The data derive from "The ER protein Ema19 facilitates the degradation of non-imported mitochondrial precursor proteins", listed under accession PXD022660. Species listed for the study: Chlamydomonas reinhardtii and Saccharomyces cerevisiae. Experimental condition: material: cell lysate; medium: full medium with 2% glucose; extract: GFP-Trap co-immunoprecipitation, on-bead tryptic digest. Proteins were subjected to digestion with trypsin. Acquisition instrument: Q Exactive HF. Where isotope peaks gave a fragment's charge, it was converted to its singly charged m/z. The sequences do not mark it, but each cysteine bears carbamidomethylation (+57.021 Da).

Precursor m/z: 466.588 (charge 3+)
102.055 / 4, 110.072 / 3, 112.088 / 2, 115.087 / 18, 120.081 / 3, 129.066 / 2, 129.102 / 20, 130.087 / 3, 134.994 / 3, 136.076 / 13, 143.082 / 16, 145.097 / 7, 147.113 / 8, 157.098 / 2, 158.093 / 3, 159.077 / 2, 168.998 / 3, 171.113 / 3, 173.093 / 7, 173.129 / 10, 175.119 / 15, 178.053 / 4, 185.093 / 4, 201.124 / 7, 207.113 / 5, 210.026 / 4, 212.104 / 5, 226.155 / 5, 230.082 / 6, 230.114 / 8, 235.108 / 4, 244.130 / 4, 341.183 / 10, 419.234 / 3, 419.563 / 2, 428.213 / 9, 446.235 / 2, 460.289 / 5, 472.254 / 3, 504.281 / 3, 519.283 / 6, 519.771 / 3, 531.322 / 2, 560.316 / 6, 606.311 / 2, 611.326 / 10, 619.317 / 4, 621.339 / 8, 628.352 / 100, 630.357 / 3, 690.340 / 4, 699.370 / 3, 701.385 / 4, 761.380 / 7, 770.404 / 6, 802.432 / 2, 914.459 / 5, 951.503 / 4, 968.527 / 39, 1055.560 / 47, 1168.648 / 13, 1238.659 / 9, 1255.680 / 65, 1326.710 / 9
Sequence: AASLSPKDPERAR
Confidence: very high
PTMs: none
Formula: C58H100N20O20
Calculated mass: 1396.7423 Da
Share of listed intensity explained: 72%
Bonds covered: 7 of 12
Protein: External NADH-ubiquinone oxidoreductase 1, mitochondrial (NDE1, P40215)
Location: 261-273
Organism: Saccharomyces cerevisiae
Residues the ladder does not order: P6-D8, P9-A12
What each peak is: 175.119 (y1) | 628.352 (y5) | 968.527 (y8) | 1055.560 (y9) | 1168.648 (y10) | 1255.680 (y11) | 1326.710 (y12) | 143.082 (b2) | 230.114 (b3) | 770.404 (b8) | 158.093 (y1-NH3) | 611.326 (y5-NH3) | 951.503 (y8-NH3) | 519.283 (y9-H2O++) | 519.771 (y9-NH3++) | 1238.659 (y11-NH3) | 212.104 (b3-H2O) | 115.087 (a2) | 157.098 (internal SP-CO) | 159.077 (internal AS) | 173.129 (internal SL-CO) | 185.093 (internal SP) | 201.124 (internal SL) | 226.155 (internal PK) | 244.130 (internal KD) | 341.183 (internal PKD) | 428.213 (internal SPKD) | 102.055 (imm. E) | 112.088 (imm. R-NH3)